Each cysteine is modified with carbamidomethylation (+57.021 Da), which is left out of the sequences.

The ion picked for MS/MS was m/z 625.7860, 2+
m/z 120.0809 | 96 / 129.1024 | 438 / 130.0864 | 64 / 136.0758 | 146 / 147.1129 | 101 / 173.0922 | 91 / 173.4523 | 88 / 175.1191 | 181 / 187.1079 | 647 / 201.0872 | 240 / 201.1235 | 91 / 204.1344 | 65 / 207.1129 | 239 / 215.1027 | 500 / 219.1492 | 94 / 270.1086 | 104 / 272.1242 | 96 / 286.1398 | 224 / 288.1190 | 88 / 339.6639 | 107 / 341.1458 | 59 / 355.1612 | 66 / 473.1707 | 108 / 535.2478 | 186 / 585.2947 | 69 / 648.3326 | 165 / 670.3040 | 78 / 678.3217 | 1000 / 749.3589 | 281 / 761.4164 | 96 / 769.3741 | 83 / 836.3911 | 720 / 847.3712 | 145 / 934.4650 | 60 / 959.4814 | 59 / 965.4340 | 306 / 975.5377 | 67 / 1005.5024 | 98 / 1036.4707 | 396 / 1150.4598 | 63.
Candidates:
1. DVAESAPSFGDR (0.99)
PTMs: none
Molecular formula: C52H79N15O21
Intensity explained: 65%
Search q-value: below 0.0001
Species: Sulfurospirillum multivorans
Assigned peaks: 120.0809 is F immonium; 173.0922 is AE-28 internal; 175.1191 is y1; 187.1079 is a2; 201.0872 is AE internal; 215.1027 is b2; 270.1086 is AES-18 internal; 286.1398 is b3; 288.1190 is AES internal; 339.6639 is y6^2; 670.3040 is b7; 678.3217 is y6; 749.3589 is y7; 836.3911 is y8; 965.4340 is y9; 1036.4707 is y10

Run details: Species listed for the study: Sulfurospirillum multivorans and Sulfurospirillum cavolei NBRC 109482. Experimental condition: material: cells; extract: crude extract, short SDS gel cleanup. Enzyme used for proteolysis: trypsin. Spectra were acquired by HCD fragmentation; the instrument was Orbitrap Fusion.